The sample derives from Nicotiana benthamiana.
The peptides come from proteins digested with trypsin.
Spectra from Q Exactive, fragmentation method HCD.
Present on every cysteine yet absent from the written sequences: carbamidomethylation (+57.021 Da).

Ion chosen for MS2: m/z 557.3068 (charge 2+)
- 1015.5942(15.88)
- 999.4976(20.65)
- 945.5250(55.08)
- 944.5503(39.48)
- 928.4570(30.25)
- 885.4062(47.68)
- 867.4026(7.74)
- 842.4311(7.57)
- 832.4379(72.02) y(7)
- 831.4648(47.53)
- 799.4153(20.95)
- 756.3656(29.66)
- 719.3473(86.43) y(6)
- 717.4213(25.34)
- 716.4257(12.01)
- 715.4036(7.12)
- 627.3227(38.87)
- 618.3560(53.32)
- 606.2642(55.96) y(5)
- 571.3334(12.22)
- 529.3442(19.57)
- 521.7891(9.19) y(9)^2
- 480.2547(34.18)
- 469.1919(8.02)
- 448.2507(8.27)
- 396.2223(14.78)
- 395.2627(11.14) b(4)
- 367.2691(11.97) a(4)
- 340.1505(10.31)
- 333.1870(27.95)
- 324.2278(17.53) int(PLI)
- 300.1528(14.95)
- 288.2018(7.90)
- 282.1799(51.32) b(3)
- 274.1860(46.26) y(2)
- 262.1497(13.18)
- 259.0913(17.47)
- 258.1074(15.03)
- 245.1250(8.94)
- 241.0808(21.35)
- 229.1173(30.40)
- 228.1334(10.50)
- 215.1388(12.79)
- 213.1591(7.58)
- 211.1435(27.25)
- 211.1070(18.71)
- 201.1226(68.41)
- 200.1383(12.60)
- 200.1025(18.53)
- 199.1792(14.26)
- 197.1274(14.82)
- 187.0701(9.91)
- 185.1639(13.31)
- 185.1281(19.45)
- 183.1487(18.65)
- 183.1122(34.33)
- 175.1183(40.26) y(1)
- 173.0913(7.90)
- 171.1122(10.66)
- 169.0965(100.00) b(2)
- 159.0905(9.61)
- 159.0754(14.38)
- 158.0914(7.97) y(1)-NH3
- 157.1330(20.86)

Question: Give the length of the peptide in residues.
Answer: Number of residues: 10.

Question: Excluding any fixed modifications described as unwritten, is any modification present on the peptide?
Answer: No modifications to list.

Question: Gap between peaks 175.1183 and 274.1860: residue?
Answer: The residue matching the gap of 99.0677 is valine (V), residue mass 99.0684.

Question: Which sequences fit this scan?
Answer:
  APLIIGCDVR: very strong, 99%